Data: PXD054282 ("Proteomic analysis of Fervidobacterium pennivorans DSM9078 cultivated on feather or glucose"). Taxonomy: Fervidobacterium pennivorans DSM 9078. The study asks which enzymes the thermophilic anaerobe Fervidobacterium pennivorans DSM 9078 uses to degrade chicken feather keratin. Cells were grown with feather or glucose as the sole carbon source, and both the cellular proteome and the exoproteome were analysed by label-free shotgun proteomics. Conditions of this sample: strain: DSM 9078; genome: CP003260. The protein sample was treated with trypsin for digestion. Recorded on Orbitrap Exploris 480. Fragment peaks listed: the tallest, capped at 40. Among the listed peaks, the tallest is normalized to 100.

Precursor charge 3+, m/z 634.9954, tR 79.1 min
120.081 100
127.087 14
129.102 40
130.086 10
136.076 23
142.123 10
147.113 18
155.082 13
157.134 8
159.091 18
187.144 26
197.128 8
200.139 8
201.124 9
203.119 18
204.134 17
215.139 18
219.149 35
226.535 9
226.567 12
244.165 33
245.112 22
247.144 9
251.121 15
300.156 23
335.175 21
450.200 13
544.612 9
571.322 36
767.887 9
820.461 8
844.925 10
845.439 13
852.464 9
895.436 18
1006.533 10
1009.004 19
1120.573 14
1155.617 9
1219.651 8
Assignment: ITGPWEVNWAKETFPK
Probability: 0.99
Interpreted peaks: 147.113 -> y1 | 244.165 -> y2 | 820.461 -> y7 | 1006.533 -> y8 | 1120.573 -> y9 | 1219.651 -> y10 | 767.887 -> y12(2+) | 544.612 -> y13(3+) | 844.925 -> y14(2+) | 215.139 -> b2 | 129.102 -> y1-18 | 130.086 -> y1-17 | 197.128 -> b2-18 | 187.144 -> a2 | 127.087 -> int GP-28 | 155.082 -> int GP | 200.139 -> int AK | 120.081 -> immonium F | 159.091 -> immonium W